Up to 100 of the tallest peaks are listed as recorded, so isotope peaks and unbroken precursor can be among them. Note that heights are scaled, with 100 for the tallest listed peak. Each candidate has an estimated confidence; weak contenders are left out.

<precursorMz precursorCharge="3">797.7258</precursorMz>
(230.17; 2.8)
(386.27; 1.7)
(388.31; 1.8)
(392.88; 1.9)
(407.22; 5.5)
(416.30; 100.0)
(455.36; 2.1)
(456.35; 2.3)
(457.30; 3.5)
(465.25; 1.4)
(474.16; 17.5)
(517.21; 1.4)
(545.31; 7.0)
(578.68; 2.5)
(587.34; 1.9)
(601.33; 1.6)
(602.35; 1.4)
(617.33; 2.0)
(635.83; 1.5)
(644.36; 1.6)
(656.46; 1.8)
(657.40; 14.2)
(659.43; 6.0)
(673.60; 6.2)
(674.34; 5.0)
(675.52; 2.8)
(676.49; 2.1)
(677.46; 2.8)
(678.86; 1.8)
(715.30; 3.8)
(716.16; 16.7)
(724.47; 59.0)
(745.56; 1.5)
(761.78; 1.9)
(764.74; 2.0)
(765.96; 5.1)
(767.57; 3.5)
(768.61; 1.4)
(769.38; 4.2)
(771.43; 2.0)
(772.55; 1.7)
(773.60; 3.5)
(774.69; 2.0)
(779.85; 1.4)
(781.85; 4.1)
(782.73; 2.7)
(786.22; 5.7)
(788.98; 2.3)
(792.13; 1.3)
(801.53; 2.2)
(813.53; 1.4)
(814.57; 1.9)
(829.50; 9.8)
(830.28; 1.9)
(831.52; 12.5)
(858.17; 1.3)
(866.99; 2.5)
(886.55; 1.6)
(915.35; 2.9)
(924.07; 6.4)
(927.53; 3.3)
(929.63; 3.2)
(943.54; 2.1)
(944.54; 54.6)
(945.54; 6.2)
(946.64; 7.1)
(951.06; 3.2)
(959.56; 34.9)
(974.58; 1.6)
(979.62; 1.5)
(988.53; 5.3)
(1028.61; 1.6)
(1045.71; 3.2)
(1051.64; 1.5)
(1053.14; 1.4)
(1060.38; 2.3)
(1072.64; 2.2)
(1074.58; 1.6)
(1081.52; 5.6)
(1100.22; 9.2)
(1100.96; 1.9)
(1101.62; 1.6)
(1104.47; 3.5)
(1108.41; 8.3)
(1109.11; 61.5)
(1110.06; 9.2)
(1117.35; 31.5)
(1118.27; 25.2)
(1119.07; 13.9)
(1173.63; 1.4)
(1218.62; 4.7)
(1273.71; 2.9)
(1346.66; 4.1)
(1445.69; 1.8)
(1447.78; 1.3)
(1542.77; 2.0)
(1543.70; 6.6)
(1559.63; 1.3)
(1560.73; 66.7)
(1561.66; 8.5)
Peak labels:
* 416.30 = b2
* 1560.73 = b12
* 1109.11 = b16^2
* 724.47 = y10^2
* 944.54 = b7
* 959.56 = b13^2
* 474.16 = y4 or y6^2
* 831.52 = y5
* 829.50 = b6
* 1100.22 = b16-H2O^2
* 1561.66 = b12+i
* 946.64 = y6
* 545.31 = b3
* 1543.70 = b12-NH3
* 924.07 = y14^2
* 945.54 = b7+i
* 659.43 = b4
* 988.53 = y15^2
* 1218.62 = b9
* 1346.66 = b10
* 781.85 = y11^2
* 1104.47 = b8
* 457.30 = y4-NH3
* 927.53 = b7-NH3
* 1045.71 = y7
* 929.63 = y6-NH3
* 866.99 = y13^2
* 456.35 = y4-H2O
* 801.53 = a6
* 1542.77 = b12-H2O
* 1445.69 = b11
* 1447.78 = y10
Leading candidate: [+229.1629]-GEENGIDC[+57.0215]NQVDK[+229.1629]PSDR
Confidence: firm, 99%
Theoretical neutral mass: 2390.1538 Da
Precursor mass error: +0.7 ppm
Share of listed intensity explained: 66%
Bonds covered: 12 of 16
Residues whose order the peaks leave open: G1-E2, G5-I6, P14-D16

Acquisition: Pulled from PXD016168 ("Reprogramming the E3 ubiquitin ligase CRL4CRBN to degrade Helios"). This one is from Homo sapiens. Proteins were digested with trypsin. Mass spectrometer Orbitrap Fusion Lumos, fragmentation CID. Fragments were measured at unit resolution, so match them within 0.5 m/z.